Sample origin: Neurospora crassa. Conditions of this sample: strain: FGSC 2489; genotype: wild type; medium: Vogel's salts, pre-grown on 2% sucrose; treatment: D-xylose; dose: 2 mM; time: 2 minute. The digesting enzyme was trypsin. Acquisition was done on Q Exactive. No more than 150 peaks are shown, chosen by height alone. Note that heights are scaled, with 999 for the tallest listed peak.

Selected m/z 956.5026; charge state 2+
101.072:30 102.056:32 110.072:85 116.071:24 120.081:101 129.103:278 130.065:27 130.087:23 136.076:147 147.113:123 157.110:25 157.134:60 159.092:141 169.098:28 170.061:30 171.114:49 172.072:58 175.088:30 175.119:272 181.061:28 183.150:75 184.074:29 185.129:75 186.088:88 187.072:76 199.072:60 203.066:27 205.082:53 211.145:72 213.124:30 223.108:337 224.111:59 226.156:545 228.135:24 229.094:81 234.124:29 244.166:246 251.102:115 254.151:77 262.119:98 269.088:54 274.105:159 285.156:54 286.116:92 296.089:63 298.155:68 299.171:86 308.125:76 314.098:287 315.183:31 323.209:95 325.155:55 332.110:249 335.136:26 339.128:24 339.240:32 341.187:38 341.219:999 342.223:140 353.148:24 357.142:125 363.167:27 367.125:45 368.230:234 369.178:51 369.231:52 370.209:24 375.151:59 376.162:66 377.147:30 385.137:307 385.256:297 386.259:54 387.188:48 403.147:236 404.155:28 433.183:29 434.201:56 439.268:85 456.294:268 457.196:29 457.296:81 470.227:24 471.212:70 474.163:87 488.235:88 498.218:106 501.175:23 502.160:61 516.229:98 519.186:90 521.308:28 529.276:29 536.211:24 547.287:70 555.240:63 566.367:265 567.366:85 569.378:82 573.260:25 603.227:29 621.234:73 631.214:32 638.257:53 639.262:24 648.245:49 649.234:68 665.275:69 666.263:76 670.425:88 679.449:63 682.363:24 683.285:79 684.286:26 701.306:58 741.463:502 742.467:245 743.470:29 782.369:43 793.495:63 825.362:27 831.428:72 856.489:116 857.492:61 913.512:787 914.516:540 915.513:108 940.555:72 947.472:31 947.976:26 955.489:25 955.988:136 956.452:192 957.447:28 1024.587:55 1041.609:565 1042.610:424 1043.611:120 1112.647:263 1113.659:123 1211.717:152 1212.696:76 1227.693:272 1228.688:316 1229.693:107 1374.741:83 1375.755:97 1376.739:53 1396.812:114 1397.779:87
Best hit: ESDALGQVATFNLPKPPK 90%
Modified residues: none; Chemical formula: C86H138N22O27; Calculated monoisotopic mass: 1911.0102 Da; Explained intensity: 42%; Bonds covered: 13 of 17; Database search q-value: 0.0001; Source protein: ATP synthase subunit H (NCU03199, Q7SGX0); Organism: Neurospora crassa
Ion assignments:
y1	147.113
y2	244.166
y3	341.219
y5	566.367
y6	679.449
y7	793.495
y8	940.555
y9	1041.609
y9^2	521.308
y10	1112.647
y11	1211.717
b3	332.110
b4	403.147
b5	516.229
b7	701.306
y1-H2O	129.103
y1-NH3	130.087
y2-H2O	226.156
y3-H2O	323.209
y9-NH3	1024.587
b2-H2O	199.072
b3-H2O	314.098
b4-H2O	385.137
b5-H2O	498.218
b6-H2O	555.240
b8-H2O	782.369
a1	102.056
a4	375.151
a5	488.235
internal SDA	274.105
internal GQV	285.156
internal LGQ	299.171
internal LPK	339.240
internal TFN	363.167
internal ALGQ	370.209
internal SDAL	387.188
internal ATFN	434.201
imm. Q	101.072
imm. F	120.081
y3+i	342.223
y5+i	567.366
y9+i	1042.610
y9+2i	1043.611
y10+i	1113.659